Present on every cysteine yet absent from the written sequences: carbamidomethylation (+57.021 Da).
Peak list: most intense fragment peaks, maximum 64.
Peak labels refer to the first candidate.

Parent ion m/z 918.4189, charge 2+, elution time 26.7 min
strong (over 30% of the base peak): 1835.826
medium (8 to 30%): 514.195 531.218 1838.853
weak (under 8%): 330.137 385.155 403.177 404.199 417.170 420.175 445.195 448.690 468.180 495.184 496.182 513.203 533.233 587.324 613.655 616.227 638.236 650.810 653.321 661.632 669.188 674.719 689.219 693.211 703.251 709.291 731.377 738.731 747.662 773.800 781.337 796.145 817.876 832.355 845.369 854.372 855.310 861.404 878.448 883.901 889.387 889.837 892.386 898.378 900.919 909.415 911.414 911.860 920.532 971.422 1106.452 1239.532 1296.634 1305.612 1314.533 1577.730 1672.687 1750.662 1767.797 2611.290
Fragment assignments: 587.324 = y6 | 731.377 = y8 +GS | 878.448 = y9 +F | 1305.612 = y13 | 653.321 = y13++ | 1577.730 = y16 +SGQ | 817.876 = y17++ +G | 861.404 = y18++ +S | 531.218 = b6 | 513.203 = b6-H2O | 514.195 = b6-NH3 | 909.415 = precursor-H2O++ | 1835.826 = precursor
Sequences that fit:
  NSGSGQPNDTFGSLAGGNR (confidence 90%)
Mods: none
Monoisotopic mass: 1834.8194 Da
Error: +2.1 ppm
Backbone bonds with an ion: 7 of 18
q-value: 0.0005
Protein: TonB-linked outer membrane protein, SusC/RagA family (SAMN05444388_10228, A0A1M5IBV6)
Location: 187-205
Protein's organism: Flavobacterium johnsoniae
Order not fixed by the main ion series: S4-Q6, P7-T10, G12-S13, L14-R19

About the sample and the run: The biological material was derived from Flavobacterium johnsoniae. The protease used was trypsin. The spectra were recorded on timsTOF Pro.